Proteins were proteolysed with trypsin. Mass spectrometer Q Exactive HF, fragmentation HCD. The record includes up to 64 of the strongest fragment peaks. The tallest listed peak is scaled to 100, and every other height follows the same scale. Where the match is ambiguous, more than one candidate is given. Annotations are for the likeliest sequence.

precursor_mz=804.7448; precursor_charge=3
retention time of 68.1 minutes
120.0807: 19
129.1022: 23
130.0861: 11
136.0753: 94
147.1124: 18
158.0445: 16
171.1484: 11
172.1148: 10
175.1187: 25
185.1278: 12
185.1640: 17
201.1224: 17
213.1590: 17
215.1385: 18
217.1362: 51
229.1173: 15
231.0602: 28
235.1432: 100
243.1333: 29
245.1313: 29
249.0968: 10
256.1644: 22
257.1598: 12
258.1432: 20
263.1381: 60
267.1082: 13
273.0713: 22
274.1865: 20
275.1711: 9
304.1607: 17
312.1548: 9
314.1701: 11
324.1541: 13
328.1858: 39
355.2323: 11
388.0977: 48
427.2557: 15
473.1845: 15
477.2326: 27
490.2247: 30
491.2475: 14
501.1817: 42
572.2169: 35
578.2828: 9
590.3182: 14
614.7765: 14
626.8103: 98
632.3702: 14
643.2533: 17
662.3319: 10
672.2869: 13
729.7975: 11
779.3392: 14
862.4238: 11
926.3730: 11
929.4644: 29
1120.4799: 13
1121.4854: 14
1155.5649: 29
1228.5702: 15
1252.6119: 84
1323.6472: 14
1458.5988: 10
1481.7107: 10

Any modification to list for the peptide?
None.

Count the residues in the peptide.
22 amino acid residues.

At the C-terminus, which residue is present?
R (arginine).

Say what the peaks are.
y1 +R 175.1187, y2 +E 304.1607, y4 +GE 490.2247, y8 929.4644, y10 +PE 1155.5649, y10(2+) 578.2828, y11 +P 1252.6119, y11(2+) 626.8103, y12 +A 1323.6472, y12(2+) 662.3319, y14 +SA 1481.7107, y16(2+) +IE 862.4238, b2 +YV 263.1381, b4 +VD 477.2326, b5 +I 590.3182, a2 235.1432, int(IV-CO) 185.1640, int(DI-CO) 201.1224, int(IV) 213.1590, int(IE-CO) 215.1385, int(DI) 229.1173, int(IE) 243.1333, int(VVD) 314.1701, int(PPE) 324.1541, int(VDI) 328.1858, int(VVDI) 427.2557, imm(Y) 136.0753

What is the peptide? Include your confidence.
YVVDIVIESAAPPEPVKDGEER - near certain

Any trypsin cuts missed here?
1, on the C-terminal side of K17.

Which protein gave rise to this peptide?
S phase cyclin A-associated protein in the ER (Scaper, F8VQ70), residues 843 to 864.

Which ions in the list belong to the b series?
b2, b4 and b5.